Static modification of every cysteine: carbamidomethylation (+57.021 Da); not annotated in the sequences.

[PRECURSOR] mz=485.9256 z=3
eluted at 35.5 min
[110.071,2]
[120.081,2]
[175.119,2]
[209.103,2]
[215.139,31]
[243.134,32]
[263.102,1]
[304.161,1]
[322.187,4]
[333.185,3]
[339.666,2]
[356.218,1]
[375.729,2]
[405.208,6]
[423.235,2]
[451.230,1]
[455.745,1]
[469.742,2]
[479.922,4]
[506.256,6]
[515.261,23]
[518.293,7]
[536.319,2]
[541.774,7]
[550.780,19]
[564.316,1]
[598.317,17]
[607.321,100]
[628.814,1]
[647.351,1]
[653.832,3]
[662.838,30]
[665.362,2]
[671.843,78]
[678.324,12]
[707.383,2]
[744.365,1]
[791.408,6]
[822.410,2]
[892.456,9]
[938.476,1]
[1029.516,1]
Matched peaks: 175.119 -> y1; 304.161 -> y2; 405.208 -> y3; 518.293 -> y4; 678.324 -> y5; 339.666 -> y5 2+; 791.408 -> y6; 892.456 -> y7; 1029.516 -> y8; 515.261 -> y8 2+; 550.780 -> y9 2+; 607.321 -> y10 2+; 671.843 -> y11 2+; 243.134 -> b2; 356.218 -> b3; 564.316 -> b5; 665.362 -> b6; 333.185 -> b6 2+; 938.476 -> b8; 469.742 -> b8 2+; 506.256 -> y8-H2O 2+; 541.774 -> y9-H2O 2+; 598.317 -> y10-H2O 2+; 662.838 -> y11-H2O 2+; 647.351 -> b6-H2O; 215.139 -> a2; 536.319 -> a5; 479.922 -> prec-H2O 3+; 209.103 -> int(AH); 322.187 -> int(IAH); 423.235 -> int(IAHT); 451.230 -> int(EIAH); 110.071 -> imm. H
Peptide call: IEIAHTLCLTER
Confidence: very high, 99%
Modified residues: only the fixed ones | Molecular formula: C62H106N18O20S | Calculated monoisotopic mass: 1454.7551 Da | Precursor mass error: -0.1 ppm

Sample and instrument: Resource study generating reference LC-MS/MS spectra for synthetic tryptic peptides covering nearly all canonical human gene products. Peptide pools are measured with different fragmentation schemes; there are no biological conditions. Experimental condition: run type: standard. The spectra were recorded with HCD fragmentation. The sample consists of synthetic peptides.